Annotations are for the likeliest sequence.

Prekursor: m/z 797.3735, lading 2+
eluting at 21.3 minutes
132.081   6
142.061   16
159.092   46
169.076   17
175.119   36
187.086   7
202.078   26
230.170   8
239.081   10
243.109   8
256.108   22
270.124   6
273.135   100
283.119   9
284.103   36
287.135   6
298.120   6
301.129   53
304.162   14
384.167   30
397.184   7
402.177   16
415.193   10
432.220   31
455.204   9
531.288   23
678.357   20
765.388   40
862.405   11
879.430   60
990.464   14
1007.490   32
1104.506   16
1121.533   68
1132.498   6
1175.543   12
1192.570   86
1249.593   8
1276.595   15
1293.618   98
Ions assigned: 175.119 -> y1+; 304.162 -> y2+; 432.220 -> y3+; 531.288 -> y4+; 678.357 -> y5+; 765.388 -> y6+; 879.430 -> y7+; 1007.490 -> y8+; 1121.533 -> y9+; 1192.570 -> y10+; 1293.618 -> y11+; 301.129 -> b2+; 402.177 -> b3+; 287.135 -> y2-NH3+; 415.193 -> y3-NH3+; 862.405 -> y7-NH3+; 990.464 -> y8-NH3+; 1104.506 -> y9-NH3+; 1175.543 -> y10-NH3+; 1276.595 -> y11-NH3+; 283.119 -> b2-H2O+; 284.103 -> b2-NH3+; 384.167 -> b3-H2O+; 455.204 -> b4-H2O+; 273.135 -> a2+; 243.109 -> NQ internal; 159.092 -> immonium W
Putative peptide: NWTANQNSFVQER, confident, 99%
Mods: none; Explained intensity: 86%; Order not shown by the fragments: N1-W2

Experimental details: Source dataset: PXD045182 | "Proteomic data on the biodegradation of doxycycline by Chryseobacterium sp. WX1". Biological source: Chryseobacterium sp. P567. Experimental condition: strain: WX1; material: cells; time: 24 h; medium: doxycycline degradation medium. Proteins were digested with trypsin. Spectra were acquired by HCD fragmentation; the instrument was Orbitrap Exploris 480.